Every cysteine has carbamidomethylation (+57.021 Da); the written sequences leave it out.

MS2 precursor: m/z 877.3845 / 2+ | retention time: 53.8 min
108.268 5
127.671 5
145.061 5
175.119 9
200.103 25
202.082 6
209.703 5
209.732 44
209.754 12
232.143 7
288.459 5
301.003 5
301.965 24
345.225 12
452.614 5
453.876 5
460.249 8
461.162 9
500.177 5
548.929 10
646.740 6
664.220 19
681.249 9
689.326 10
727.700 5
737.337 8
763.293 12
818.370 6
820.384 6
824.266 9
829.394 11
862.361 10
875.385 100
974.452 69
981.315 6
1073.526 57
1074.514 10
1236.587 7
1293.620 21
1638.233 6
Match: SGNSDGYVVGENDDLGR (almost certain, 99%)
Calculated mass: 1752.7551 Da | Share of listed intensity explained: 64% | Bonds covered: 12 of 16 | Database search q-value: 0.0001 | Neutral mass: 1752.754 Da | Stretches of unproven order: S1-G2, N3-D5, N12-D13
Marked peaks:
145.061: b2
175.119: y1
202.082: internal NS
232.143: y2
345.225: y3
460.249: y4
461.162: b5
500.177: b6-H2O
664.220: b7-NH3
681.249: b7
689.326: y6
763.293: b8-NH3
818.370: y7
862.361: b9-NH3
875.385: y8
974.452: y9
1073.526: y10
1236.587: y11
1293.620: y12

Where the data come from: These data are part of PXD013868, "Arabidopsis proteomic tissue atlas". The sample analysed here came from Arabidopsis thaliana. Peptides were generated by digestion with trypsin. Mass spectrometer Q Exactive HF, fragmentation HCD.